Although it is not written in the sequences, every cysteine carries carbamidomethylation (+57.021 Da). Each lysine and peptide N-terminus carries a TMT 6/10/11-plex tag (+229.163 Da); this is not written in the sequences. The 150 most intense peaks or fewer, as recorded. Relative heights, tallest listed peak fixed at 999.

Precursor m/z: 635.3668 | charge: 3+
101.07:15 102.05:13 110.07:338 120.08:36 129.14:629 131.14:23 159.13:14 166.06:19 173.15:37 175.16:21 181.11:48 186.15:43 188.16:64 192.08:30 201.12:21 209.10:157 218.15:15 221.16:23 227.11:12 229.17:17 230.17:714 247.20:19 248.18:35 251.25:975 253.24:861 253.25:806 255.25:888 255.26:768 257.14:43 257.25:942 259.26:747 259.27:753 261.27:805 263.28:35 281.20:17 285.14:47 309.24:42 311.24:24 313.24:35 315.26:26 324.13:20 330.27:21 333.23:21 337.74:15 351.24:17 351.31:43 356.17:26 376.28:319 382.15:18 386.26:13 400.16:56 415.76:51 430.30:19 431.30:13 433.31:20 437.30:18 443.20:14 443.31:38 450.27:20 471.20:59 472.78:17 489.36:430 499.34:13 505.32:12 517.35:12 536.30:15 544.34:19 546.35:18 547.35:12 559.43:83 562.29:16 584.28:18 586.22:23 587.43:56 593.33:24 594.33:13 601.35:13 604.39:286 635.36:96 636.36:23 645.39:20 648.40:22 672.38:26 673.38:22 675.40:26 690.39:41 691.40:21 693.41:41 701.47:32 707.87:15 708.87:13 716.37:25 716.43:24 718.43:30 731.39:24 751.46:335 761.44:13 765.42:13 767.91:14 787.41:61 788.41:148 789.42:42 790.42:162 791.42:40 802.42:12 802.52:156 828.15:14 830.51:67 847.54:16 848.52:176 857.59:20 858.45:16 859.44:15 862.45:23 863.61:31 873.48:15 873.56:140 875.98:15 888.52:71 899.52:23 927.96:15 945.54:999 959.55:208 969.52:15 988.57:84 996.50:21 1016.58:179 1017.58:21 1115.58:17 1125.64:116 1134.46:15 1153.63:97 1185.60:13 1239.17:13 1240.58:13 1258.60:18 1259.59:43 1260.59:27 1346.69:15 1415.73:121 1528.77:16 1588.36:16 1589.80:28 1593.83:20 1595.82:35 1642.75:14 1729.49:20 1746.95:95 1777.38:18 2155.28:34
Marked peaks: y1 +K 376.28, y2 +I 489.36, y3 +D 604.39, y4 +F 751.46, y5 +H 888.52, y6 +A 959.55, b1 +K 587.43, b2 +N 701.47, b2++ 351.24, b3 +E 830.51, b3++ 415.76, b4 +N(+0.98) 945.54, b5 +A 1016.58, b6 +H 1153.63, b8 +FD 1415.73, y8-H2O 1185.60, a1 559.43, a3 802.52, a6 1125.64, int. N(+0.98)AH 324.13, int. AHF 356.17, int. HFD 400.16, int. N(+0.98)AHF 471.20, Imm-E 102.05, Imm-H 110.07, Imm-F 120.08, intact tag 230.17, reporter 129.14, reporter 131.14, b5 isotope 1017.58
Potential peptides:
* KNEN(+0.98)AHFDIK, confident
Modifications: deamidation on N4
Chemical formula: C77[13C]12H141N18[15N]3O24
Error: +0.7 ppm
Backbone bonds with an ion: 9 of 9
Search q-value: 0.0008
Observed mass: 1903.079 Da
Order not shown by the fragments: none

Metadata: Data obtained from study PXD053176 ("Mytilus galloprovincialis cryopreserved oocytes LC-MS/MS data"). Sample source (organism): Mytilus galloprovincialis. Sample conditions: material: oocytes; multiplexed conditions: seawater control, DMSO 1.5 M, ethylene glycol 1.5 M, each cryoprotectant with flash freezing or monitored slow freezing; fraction: 4. Proteins were subjected to digestion with trypsin. Instrument: LTQ Orbitrap Elite.